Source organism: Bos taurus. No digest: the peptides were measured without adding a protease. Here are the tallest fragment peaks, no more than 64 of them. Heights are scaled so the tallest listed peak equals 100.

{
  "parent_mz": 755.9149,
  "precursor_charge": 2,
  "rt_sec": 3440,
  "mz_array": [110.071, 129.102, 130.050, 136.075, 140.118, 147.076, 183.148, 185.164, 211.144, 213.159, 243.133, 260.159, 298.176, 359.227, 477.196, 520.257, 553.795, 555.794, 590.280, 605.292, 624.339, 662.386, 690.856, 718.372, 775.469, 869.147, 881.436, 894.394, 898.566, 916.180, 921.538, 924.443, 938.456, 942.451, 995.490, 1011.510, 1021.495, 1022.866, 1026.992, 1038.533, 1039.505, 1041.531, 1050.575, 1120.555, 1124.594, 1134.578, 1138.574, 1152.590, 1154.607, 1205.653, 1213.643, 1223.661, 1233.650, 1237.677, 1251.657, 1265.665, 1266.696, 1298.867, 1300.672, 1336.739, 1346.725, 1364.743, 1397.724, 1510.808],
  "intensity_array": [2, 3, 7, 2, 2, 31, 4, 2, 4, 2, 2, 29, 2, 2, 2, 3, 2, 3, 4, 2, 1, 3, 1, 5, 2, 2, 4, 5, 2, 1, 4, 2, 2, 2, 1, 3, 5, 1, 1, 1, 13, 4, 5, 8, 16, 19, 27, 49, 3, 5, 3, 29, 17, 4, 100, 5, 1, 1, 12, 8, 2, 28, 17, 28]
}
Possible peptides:
* LPSYEKYGTIVIQ (confidence 0.99)
Modified residues: none | Bonds covered: 12 of 12 | Species: Bos taurus
Fragment assignments:
| m/z | ion |
|---|---|
| 130.05 | y(1)-NH3 |
| 136.08 | immonium Y |
| 147.08 | y(1) |
| 183.15 | a(2) |
| 185.16 | internal-IV-CO |
| 211.14 | b(2) |
| 213.16 | internal-IV |
| 243.13 | y(2)-NH3 |
| 260.16 | y(2) |
| 298.18 | b(3) |
| 359.23 | y(3) |
| 477.20 | internal-PSYE |
| 520.26 | b(9)++ |
| 590.28 | b(5) |
| 605.29 | internal-PSYEK |
| 690.86 | y(12)-NH3++ |
| 718.37 | b(6) |
| 881.44 | b(7) |
| 921.54 | y(8) |
| 938.46 | b(8) |
| 1011.51 | a(9) |
| 1021.50 | b(9)-H2O |
| 1039.51 | b(9) |
| 1050.58 | y(9) |
| 1124.59 | a(10) |
| 1134.58 | b(10)-H2O |
| 1152.59 | b(10) |
| 1213.64 | y(10) |
| 1223.66 | a(11) |
| 1233.65 | b(11)-H2O |
| 1251.66 | b(11) |
| 1300.67 | y(11) |
| 1336.74 | a(12) |
| 1346.73 | b(12)-H2O |
| 1364.74 | b(12) |
| 1397.72 | y(12) |
| 1510.81 | parent |